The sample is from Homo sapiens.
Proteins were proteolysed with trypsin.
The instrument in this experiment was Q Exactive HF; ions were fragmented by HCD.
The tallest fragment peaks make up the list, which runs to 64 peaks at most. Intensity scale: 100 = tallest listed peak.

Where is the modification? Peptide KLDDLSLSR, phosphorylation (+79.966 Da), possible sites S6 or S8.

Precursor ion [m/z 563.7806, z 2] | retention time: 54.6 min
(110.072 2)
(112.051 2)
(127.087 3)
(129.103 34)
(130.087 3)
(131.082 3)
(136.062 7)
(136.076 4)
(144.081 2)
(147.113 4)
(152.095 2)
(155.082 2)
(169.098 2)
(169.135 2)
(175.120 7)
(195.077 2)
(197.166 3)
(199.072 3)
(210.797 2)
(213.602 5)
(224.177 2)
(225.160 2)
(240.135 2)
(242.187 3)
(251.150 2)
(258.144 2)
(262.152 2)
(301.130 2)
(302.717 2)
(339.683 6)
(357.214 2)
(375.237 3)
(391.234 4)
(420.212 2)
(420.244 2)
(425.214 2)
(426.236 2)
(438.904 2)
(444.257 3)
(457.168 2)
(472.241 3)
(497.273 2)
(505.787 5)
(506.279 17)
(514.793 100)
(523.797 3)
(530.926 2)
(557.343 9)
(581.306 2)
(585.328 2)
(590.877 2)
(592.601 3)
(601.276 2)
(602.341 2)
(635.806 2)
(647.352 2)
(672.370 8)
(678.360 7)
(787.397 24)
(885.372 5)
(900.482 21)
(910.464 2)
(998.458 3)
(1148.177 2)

When tested against y2 at 262.152 and y3 at 375.237, the placement at S6 holds and the placement at S8 does not. The position is S6, as in KLDDLS(+79.97)LSR.

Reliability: 99%
Peak assignments: 175.120: y1, 224.177: b2-H2O, 225.160: b2-NH3, 242.187: b2, 262.152: y2, 357.214: b3, 375.237: y3, 444.257: y4-H3PO4, 472.241: b4, 514.793: parent-H3PO4 2+, 557.343: y5-H3PO4, 585.328: b5, 672.370: y6-H3PO4, 787.397: y7-H3PO4, 885.372: y7, 900.482: y8-H3PO4, 998.458: y8